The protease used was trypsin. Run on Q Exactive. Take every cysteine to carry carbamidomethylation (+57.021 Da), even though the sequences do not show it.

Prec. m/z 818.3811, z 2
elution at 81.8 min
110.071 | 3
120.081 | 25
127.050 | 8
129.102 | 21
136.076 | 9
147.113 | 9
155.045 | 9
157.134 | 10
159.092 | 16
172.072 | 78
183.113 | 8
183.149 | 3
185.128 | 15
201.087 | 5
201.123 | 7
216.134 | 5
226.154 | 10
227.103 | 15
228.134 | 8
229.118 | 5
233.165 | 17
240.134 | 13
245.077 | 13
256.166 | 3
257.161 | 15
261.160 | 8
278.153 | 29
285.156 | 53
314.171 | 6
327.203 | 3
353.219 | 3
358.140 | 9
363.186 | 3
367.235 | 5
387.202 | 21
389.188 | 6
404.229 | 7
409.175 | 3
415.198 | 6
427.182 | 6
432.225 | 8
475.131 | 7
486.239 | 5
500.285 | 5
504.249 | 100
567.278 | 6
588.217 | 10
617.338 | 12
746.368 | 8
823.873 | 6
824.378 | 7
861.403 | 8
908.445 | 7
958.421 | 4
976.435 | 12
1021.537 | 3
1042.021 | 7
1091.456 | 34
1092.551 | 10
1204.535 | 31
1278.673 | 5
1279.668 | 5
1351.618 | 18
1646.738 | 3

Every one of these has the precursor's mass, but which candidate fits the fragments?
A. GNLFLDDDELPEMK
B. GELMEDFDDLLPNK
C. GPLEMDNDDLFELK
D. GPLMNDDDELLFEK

Answer: A
How many b and y ions match? 13 for A, 2 for B, 1 for C and 1 for D.

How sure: confident, 99%
Annotation:
  120.08 imm F
  129.10 y1-H2O
  147.11 y1
  155.05 b2-NH3
  172.07 b2
  201.12 int. LD-CO
  227.10 int. PE
  228.13 int. NL
  229.12 int. LD
  233.17 int. LF-CO
  245.08 int. DE
  257.16 a3
  261.16 int. LF
  278.15 y2
  285.16 b3
  389.19 y3-H2O
  404.23 a4
  415.20 b4-NH3
  432.23 b4
  475.13 int. DDDE
  486.24 y4-H2O
  504.25 y4
  617.34 y5
  746.37 y6
  861.40 y7
  958.42 y8-H2O
  976.44 y8
  1091.46 y9
  1204.54 y10
  1351.62 y11